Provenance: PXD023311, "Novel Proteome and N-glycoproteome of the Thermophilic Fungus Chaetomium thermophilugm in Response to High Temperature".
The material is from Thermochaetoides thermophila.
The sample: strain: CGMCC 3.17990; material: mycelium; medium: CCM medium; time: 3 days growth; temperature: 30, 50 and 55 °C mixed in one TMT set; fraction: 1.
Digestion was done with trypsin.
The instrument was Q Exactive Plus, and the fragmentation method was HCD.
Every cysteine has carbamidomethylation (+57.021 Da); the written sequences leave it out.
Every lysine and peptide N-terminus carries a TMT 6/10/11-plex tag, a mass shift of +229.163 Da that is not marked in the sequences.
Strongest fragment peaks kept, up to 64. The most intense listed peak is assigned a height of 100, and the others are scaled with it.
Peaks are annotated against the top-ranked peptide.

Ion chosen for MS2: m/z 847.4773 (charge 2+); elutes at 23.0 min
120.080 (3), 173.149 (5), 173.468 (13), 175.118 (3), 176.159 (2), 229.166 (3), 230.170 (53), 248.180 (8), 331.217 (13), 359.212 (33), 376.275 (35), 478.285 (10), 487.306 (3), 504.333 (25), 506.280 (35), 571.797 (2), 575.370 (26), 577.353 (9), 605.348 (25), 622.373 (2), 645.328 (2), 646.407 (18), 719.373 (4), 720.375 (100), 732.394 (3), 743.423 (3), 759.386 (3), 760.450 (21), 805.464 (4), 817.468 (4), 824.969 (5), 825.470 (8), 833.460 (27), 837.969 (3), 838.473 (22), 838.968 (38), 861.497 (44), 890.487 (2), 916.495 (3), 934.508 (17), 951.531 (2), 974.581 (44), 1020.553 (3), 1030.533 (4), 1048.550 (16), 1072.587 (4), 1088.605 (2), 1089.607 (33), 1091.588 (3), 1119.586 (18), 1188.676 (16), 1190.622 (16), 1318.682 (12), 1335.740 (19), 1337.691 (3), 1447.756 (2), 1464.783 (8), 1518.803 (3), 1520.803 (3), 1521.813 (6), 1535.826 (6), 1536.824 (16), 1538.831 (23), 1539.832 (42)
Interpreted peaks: {"y1 +K": 376.275, "y2 +Q": 504.333, "y3 +A": 575.370, "y4 +A": 646.407, "y5 +N": 760.450, "y6 +T": 861.497, "y7 +I": 974.581, "y8 +D": 1089.607, "y9 +V": 1188.676, "y10 +F": 1335.740, "b1 +E": 359.212, "b2 +F": 506.280, "b3 +V": 605.348, "b4 +D": 720.375, "b5 +I": 833.460, "b6 +T": 934.508, "b7 +N": 1048.550, "b8 +A": 1119.586, "b9 +A": 1190.622, "b10 +Q": 1318.682, "y2-NH3": 487.306, "y5-NH3": 743.423, "y8-NH3": 1072.587, "b6-H2O": 916.495, "b7-H2O": 1030.533, "a1": 331.217, "a2": 478.285, "a3": 577.353, "a5": 805.464, "a7": 1020.553, "a8": 1091.588, "p-H2O++": 838.473, "p-NH3++": 838.968, "immonium F": 120.080, "whole tag": 230.170}
Candidates, best first: {"EFVDITNAAQK": 0.99}
Calculated mass: 1692.9452 Da
Share of listed intensity explained: 80%
Backbone bonds with an ion: 10 of 10
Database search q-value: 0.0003
Source protein: ATP-dependent RNA helicase (CTHT_0033080, G0S5I5)
Location: 502-512
Species: Chaetomium thermophilum